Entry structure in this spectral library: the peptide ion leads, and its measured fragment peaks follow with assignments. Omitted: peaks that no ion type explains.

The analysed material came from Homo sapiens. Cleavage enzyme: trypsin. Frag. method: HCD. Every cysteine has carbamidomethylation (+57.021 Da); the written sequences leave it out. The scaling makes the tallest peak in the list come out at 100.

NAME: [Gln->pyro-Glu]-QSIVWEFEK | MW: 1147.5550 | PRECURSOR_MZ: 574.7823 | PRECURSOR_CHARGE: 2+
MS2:
129.103 / 4.2 (y1-H2O+)
130.087 / 2.9 (y1-NH3+)
147.113 / 8.8 (y1+)
159.091 / 10.2 (imm(W))
249.123 / 2.0 (int EF-CO)
258.144 / 9.3 (y2-H2O+)
276.155 / 4.8 (y2+)
277.117 / 4.0 (int EF)
284.160 / 9.2 (a3+)
286.154 / 4.0 (int VW)
294.145 / 12.0 (b3-H2O+)
312.155 / 17.0 (b3+)
316.129 / 10.0 (int WE)
383.228 / 12.8 (a4+)
411.223 / 11.1 (b4+)
423.221 / 26.5 (y3+)
463.193 / 3.0 (int WEF)
534.254 / 16.9 (y4-H2O+)
552.264 / 36.5 (y4+)
597.300 / 11.0 (b5+)
721.315 / 2.6 (y5-NH3+)
738.342 / 100.0 (y5+)
837.412 / 25.3 (y6+)
Estimated confidence: 0.99

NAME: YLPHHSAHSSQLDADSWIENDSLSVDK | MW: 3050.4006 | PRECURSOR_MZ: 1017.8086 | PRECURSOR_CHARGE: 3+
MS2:
130.087 / 5.1 (y1-NH3+)
136.076 / 6.4 (imm(Y))
147.114 / 8.6 (y1+)
235.120 / 8.6 (int PH)
249.160 / 16.9 (a2+)
262.142 / 32.1 (y2+)
448.242 / 31.1 (y4+)
511.269 / 8.4 (b4+)
623.298 / 13.6 (b11++)
648.358 / 10.0 (y6+)
679.836 / 32.0 (b12++)
680.339 / 38.9 (b12++ iso1)
737.355 / 49.4 (b13++)
737.850 / 64.2 (b13++ iso1)
772.872 / 30.1 (b14++)
773.371 / 42.9 (b14++ iso1)
830.376 / 83.5 (b15++)
864.904 / 12.4 (b16-H2O++)
873.898 / 53.3 (b16++)
877.425 / 33.3 (y8+)
957.937 / 14.1 (b17-H2O++)
958.435 / 36.7 (b17-NH3++)
966.938 / 49.3 (b17++)
1006.471 / 100.0 (y9+)
1011.809 / 96.1 (precursor-H2O+++)
1023.478 / 58.4 (b18++)
1023.982 / 87.1 (b18++ iso1)
1088.008 / 15.8 (b19++)
1119.557 / 79.7 (y10+)
1145.021 / 12.9 (b20++)
1388.153 / 26.2 (y25++)
1392.680 / 33.5 (y12+)
1507.707 / 13.7 (y13+)
Estimated confidence: 0.99

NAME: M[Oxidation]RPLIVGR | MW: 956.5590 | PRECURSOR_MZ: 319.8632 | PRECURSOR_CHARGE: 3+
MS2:
112.088 / 1.7 (imm(R-NH3))
152.577 / 1.0 (b2++)
158.094 / 8.3 (y1-NH3+)
166.109 / 4.1 (y3++)
175.120 / 19.4 (y1+)
201.104 / 1.2 (b3++)
215.115 / 11.2 (y2-NH3+)
232.142 / 36.2 (y2+)
240.147 / 5.2 (b2-CH4SO+)
254.162 / 1.5 (int RP)
257.644 / 1.1 (b4++)
287.120 / 2.2 (b2-NH3+)
304.146 / 7.7 (b2+)
314.185 / 6.7 (b5++)
331.211 / 100.0 (y3+)
383.189 / 1.8 (b3-H2O+)
401.198 / 1.7 (b3+)
405.773 / 1.6 (y7++)
444.296 / 18.9 (y4+)
450.285 / 22.9 (b4-CH4SO+)
486.289 / 19.9 (a4+)
514.285 / 68.5 (b4+)
557.380 / 2.6 (y5+)
563.370 / 6.2 (b5-CH4SO+)
599.375 / 5.4 (a5+)
627.370 / 10.7 (b5+)
Estimated confidence: 0.99

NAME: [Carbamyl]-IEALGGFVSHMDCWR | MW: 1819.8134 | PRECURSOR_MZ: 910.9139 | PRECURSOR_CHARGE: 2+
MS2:
129.102 / 40.1 (a1+)
157.097 / 43.1 (b1+)
175.119 / 10.5 (y1+)
201.087 / 7.4 (int EA)
286.140 / 100.0 (b2+)
314.171 / 13.7 (int EAL)
357.177 / 78.1 (b3+)
470.261 / 10.4 (b4+)
496.197 / 6.1 (y7++)
521.229 / 37.5 (y3+)
527.282 / 8.7 (b5+)
584.302 / 5.6 (b6+)
636.258 / 12.4 (y4+)
676.288 / 10.1 (y11++)
767.297 / 18.6 (y5+)
904.355 / 17.4 (y6+)
991.388 / 43.2 (y7+)
1090.457 / 22.5 (y8+)
1237.524 / 9.2 (y9+)
1294.546 / 17.0 (y10+)
1334.553 / 5.9 (y11-NH3+)
1351.568 / 64.1 (y11+)
1464.650 / 17.9 (y12+)
1535.695 / 6.6 (y13+)
Estimated confidence: 0.99